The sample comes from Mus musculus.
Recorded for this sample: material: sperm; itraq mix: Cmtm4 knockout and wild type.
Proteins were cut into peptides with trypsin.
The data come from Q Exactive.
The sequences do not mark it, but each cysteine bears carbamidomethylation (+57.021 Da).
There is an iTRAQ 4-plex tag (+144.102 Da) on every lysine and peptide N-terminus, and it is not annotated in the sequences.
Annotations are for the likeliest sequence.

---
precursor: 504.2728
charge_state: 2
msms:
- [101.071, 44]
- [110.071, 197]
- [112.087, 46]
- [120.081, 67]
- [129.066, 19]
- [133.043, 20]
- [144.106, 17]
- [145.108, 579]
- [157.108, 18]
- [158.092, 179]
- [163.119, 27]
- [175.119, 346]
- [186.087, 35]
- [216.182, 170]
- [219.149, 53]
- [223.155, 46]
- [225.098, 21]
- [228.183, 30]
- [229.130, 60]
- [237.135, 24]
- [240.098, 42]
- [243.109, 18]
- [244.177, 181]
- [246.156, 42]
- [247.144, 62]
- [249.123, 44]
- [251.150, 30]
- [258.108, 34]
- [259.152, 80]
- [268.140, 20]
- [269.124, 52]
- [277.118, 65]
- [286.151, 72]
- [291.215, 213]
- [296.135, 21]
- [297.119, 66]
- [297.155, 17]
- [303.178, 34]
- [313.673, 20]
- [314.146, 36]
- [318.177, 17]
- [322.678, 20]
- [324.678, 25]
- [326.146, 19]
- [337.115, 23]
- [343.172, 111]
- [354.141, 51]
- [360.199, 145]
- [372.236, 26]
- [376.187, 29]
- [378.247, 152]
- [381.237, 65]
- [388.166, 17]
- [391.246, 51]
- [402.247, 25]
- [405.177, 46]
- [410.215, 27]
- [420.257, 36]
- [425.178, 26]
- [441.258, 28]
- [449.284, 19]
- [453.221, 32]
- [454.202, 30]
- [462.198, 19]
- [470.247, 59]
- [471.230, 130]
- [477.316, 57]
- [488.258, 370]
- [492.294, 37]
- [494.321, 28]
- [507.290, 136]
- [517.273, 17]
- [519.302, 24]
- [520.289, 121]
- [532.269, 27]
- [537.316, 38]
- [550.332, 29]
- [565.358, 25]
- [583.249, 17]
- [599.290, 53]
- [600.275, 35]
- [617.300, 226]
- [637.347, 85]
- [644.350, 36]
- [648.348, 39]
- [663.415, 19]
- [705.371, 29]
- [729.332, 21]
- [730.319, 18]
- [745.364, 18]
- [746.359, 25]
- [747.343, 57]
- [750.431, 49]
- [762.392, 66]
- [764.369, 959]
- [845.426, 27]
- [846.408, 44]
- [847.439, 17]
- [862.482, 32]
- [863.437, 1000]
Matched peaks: 101.07: immonium Q | 112.09: immonium R-NH3 | 120.08: immonium F | 129.07: internal-GA | 145.11: tag ion | 157.11: y1-H2O | 158.09: y1-NH3 | 175.12: y1 | 186.09: internal-QG | 216.18: a1 | 229.13: y2-NH3 | 240.10: internal-EQ-H2O | 243.11: internal-QGG | 244.18: b1 | 246.16: y2 | 249.12: internal-FE-CO | 258.11: internal-EQ | 277.12: internal-FE | 286.15: y3-NH3 | 303.18: y3 | 314.15: internal-QGGA | 343.17: y4-NH3 | 360.20: y4 | 391.25: b2 | 405.18: internal-FEQ | 462.20: internal-FEQG | 471.23: y5-NH3 | 488.26: y5 | 492.29: a3 | 520.29: b3 | 599.29: y6-H2O | 600.28: y6-NH3 | 617.30: y6 | 648.35: b4 | 705.37: b5 | 745.36: b6-NH3 | 746.36: y7-H2O | 747.34: y7-NH3 | 762.39: b6 | 764.37: y7
Top hit: VFEQGGAR - 99%
Chemical formula: C41[13C]3H70N13[15N]O13 | Theoretical neutral mass: 1006.5318 Da | Error: -0.7 ppm | Bonds covered: 7 of 7 | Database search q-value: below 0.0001 | Protein match: Iron-sulfur cluster assembly 2 homolog, mitochondrial (Isca2, Q9DCB8) | Protein positions: 98-105 | Taxon: Mus musculus | Order taken from the database: none